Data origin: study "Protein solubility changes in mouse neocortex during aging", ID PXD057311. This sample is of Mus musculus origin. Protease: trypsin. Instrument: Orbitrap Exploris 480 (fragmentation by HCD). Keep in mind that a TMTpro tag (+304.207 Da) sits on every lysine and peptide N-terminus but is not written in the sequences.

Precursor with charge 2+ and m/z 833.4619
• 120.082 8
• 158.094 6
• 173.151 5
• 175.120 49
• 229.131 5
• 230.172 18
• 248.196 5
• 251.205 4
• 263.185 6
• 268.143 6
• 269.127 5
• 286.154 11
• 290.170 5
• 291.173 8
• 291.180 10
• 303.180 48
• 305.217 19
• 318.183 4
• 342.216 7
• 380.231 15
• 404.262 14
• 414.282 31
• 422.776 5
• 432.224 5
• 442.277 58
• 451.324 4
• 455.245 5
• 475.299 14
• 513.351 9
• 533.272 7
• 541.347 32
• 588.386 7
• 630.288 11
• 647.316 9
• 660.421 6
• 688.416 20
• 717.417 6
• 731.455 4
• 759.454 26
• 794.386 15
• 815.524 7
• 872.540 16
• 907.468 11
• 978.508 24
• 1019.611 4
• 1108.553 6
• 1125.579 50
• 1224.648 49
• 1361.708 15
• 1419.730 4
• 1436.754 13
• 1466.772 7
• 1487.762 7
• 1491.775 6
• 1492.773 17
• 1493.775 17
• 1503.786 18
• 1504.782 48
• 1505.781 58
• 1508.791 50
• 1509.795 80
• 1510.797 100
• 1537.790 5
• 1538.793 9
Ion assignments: [(175.120, "y1"), (303.180, "y2"), (432.224, "y3"), (533.272, "y4"), (647.316, "y5"), (794.386, "y6"), (907.468, "y7"), (978.508, "y8"), (1125.579, "y9"), (1224.648, "y10"), (442.277, "b1"), (541.347, "b2"), (688.416, "b3"), (759.454, "b4"), (872.540, "b5"), (1019.611, "b6"), (158.094, "y1-NH3"), (286.154, "y2-NH3"), (630.288, "y5-NH3"), (1108.553, "y9-NH3"), (414.282, "a1"), (513.351, "a2"), (660.421, "a3"), (731.455, "a4"), (318.183, "int(VFA)"), (120.082, "immonium F"), (305.217, "tag ion")]
Match: HVFALFNTEQR
Reliability: 65%
Other candidates: HVFAIFNTEQR (35%)
The I/L forms fit the peaks equally well.